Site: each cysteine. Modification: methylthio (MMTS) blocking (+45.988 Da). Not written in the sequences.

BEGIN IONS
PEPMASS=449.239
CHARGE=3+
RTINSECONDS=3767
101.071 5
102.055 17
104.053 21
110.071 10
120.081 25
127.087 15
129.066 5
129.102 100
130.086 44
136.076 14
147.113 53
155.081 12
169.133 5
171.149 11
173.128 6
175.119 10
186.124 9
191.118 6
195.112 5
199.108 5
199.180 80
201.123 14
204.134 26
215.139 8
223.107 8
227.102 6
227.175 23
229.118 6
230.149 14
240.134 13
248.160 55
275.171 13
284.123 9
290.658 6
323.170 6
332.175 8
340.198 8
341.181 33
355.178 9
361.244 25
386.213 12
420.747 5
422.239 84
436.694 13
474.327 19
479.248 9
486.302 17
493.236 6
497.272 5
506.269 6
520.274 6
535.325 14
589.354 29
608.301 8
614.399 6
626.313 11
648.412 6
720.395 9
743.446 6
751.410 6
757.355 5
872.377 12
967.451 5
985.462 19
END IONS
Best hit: [Gln->pyro-Glu]-QKKEEMDLITK 0.99
Mods: cyclisation to pyroglutamate on the N-terminus
Formula: C58H100N14O20S
Cleavages seen: 8 of 10
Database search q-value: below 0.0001
Protein: Obg-like ATPase 1 (OLA1, P38219)
Protein positions: 182-192
Species: Saccharomyces cerevisiae
Order not shown by the fragments: Q1-K2, K3-E4
Assignments: 101.07 [Q immonium], 102.06 [E immonium], 104.05 [M immonium], 129.10 [y1-H2O], 130.09 [y1-NH3], 147.11 [y1], 223.11 [b2-NH3], 230.15 [y2-H2O], 240.13 [b2], 248.16 [y2], 361.24 [y3], 436.69 [b7 2+], 474.33 [y4], 493.24 [b8 2+], 497.27 [b4], 589.35 [y5], 608.30 [b5-H2O], 626.31 [b5], 720.40 [y6], 757.36 [b6], 872.38 [b7], 967.45 [b8-H2O], 985.46 [b8]

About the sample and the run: Species: Saccharomyces cerevisiae. Conditions of this sample: material: whole cell lysate, affinity pulldown eluate; medium: YPD; time: mid-exponential phase. Digest: trypsin. The mass spectrometer used for acquisition was Q Exactive.